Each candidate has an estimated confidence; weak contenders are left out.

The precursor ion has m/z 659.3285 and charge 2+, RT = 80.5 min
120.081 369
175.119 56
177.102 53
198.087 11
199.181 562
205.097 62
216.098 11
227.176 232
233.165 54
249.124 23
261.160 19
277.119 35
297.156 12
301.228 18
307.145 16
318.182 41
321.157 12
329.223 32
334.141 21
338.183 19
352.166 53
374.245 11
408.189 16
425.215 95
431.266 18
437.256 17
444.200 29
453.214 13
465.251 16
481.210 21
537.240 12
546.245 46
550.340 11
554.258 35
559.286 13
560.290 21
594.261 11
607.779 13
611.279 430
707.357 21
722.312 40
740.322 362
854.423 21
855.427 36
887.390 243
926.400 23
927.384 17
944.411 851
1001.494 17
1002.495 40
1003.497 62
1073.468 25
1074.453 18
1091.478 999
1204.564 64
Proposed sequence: LLFGFEGESYR
Est. probability: 0.99
Modified residues: none
Calculated mass: 1316.6401 Da
Explained intensity: 92%
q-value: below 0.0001
Stretches of unproven order: none
Annotated peaks:
120.081 369 imm(F)
175.119 56 y1
177.102 53 int FG-28
198.087 11 ?
199.181 562 a2
205.097 62 int FG
216.098 11 ?
227.176 232 b2
233.165 54 int LF-28
249.124 23 int FE-28
261.160 19 int LF
277.119 35 int FE
297.156 12 ?
301.228 18 ?
307.145 16 ?
318.182 41 int LFG
321.157 12 y2-17
329.223 32 ?
334.141 21 int GFE
338.183 19 y2
352.166 53 int FGF
374.245 11 b3
408.189 16 y3-17
425.215 95 y3
431.266 18 b4
437.256 17 ?
444.200 29 y7(2+)
453.214 13 ?
465.251 16 int LFGF
481.210 21 int FGFE
537.240 12 ?
546.245 46 y9(2+)
550.340 11 ?
554.258 35 y4
559.286 13 ?
560.290 21 ?
594.261 11 ?
607.779 13 ?
611.279 430 y5
707.357 21 ?
722.312 40 y6-18
740.322 362 y6
854.423 21 ?
855.427 36 ?
887.390 243 y7
926.400 23 y8-18
927.384 17 y8-17
944.411 851 y8
1001.494 17 ?
1002.495 40 ?
1003.497 62 ?
1073.468 25 y9-18
1074.453 18 y9-17
1091.478 999 y9
1204.564 64 y10

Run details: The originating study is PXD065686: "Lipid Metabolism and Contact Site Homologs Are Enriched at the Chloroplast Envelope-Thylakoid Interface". The material is from Lathyrus oleraceus. Sample conditions: material: chloroplast membrane fraction; extract: sucrose gradient membrane fraction, in-gel tryptic digest. The proteins underwent trypsin digestion. MS instrument: Orbitrap Eclipse.